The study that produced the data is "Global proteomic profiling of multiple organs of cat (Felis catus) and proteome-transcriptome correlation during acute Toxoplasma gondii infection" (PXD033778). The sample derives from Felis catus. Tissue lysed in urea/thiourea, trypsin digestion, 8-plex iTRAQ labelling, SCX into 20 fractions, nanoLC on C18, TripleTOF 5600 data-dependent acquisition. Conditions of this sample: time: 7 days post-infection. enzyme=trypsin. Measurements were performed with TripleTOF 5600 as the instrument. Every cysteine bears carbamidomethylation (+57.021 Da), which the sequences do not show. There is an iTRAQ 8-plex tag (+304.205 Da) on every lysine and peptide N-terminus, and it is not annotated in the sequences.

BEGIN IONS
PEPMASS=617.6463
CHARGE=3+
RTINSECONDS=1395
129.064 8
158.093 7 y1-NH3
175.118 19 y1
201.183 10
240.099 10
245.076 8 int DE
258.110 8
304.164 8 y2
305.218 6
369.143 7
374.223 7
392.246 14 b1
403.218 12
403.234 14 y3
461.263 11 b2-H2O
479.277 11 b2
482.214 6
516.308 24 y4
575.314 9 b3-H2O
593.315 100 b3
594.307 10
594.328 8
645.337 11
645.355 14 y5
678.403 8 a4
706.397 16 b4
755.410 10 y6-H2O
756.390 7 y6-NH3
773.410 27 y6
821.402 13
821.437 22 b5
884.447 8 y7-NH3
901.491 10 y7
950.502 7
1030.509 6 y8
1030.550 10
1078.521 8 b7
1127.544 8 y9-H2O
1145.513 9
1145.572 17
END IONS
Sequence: SSNIDEQQELVER
Certainty: 0.99
Also possible: none found
Calculated mass: 1849.9324 Da
Intensity explained: 70%
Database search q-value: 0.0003